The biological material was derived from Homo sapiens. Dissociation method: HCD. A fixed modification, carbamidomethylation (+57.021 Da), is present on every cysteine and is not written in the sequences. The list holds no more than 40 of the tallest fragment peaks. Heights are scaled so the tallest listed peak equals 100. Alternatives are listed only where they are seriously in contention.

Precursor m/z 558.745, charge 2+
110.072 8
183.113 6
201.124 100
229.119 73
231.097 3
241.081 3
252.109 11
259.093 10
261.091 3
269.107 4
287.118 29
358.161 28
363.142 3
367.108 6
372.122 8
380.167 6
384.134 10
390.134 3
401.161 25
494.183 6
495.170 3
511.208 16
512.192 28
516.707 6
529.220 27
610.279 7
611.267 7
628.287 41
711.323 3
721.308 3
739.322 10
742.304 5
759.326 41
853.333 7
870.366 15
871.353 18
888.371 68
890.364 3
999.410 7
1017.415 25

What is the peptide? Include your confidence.
VEEMVQNHM
Probability correct: 99%
Alternative assignments: none close

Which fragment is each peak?
110.072 (imm H); 201.124 (a2); 229.119 (b2); 231.097 (internal EE-CO); 241.081 (internal EE-H2O); 252.109 (internal NH); 259.093 (internal EE); 261.091 (internal EM); 269.107 (y2-H2O); 287.118 (y2); 358.161 (b3); 372.122 (internal EEM-H2O); 380.167 (y6(2+)); 384.134 (y3-NH3); 390.134 (internal EEM); 401.161 (y3); 511.208 (y4-H2O); 512.192 (y4-NH3); 529.220 (y4); 611.267 (y5-NH3); 628.287 (y5); 742.304 (y6-NH3); 759.326 (y6); 870.366 (y7-H2O); 871.353 (y7-NH3); 888.371 (y7); 999.410 (y8-H2O); 1017.415 (y8)

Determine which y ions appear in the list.
y2, y3, y4, y5, y6, y7 and y8.

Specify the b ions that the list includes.
b2 and b3.

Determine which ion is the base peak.
The peak at m/z 201.124 is the ion a2, which here means the first 2 residues (VE), charge 1+, minus CO.

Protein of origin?
Ceramide transfer protein (CERT1, Q9Y5P4), residues 397 to 405.